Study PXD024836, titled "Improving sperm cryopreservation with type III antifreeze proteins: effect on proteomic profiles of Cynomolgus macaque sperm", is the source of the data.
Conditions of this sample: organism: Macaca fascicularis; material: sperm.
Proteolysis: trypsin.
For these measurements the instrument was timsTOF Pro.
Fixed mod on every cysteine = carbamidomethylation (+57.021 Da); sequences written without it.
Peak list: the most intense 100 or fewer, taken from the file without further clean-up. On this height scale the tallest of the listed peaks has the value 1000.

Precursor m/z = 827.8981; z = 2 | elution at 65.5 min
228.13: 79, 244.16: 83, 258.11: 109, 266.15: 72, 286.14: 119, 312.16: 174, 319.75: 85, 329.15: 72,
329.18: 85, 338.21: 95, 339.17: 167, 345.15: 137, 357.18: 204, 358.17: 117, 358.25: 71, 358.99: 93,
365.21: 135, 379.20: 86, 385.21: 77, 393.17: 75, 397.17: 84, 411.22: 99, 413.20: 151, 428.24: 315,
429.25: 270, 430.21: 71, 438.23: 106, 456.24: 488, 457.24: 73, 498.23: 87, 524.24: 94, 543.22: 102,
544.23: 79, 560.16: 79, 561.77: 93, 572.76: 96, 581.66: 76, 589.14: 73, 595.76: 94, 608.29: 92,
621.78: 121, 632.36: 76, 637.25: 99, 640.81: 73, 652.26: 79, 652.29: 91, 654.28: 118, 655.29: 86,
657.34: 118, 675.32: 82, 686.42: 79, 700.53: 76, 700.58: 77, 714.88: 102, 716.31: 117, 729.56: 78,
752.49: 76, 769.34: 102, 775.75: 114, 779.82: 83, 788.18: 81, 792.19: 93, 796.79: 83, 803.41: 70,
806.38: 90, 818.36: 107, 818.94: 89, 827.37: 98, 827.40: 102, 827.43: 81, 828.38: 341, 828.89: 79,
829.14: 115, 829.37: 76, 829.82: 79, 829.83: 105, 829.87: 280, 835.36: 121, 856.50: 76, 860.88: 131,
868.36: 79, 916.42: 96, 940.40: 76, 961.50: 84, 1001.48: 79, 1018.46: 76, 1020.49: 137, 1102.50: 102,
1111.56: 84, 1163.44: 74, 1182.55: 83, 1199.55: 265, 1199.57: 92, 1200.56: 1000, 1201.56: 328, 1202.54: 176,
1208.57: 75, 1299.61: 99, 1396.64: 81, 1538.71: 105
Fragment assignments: y3 at 397.17, y6 at 835.36, y9 at 1102.50, y10 at 1199.57, b3 at 258.11, b4 at 357.18, b5 at 456.24, b11 at 1111.56, y5-H2O at 654.28, y7-H2O at 916.42, y10-NH3 at 1182.55, b4-H2O at 339.17, b5-H2O at 438.23, a4 at 329.18, a5 at 428.24
Candidate: AGEVVPPAVYQFSQY
Reliability: 99%
Modifications: none
Molecular formula: C78H111N17O23
Calculated mass: 1653.8039 Da
Precursor mass error: -13.4 ppm
Explained intensity: 19%
Backbone bonds with an ion: 7 of 14
Residues the ladder does not order: A1-E3, P7-V9, Y10-Q11, S13-Y15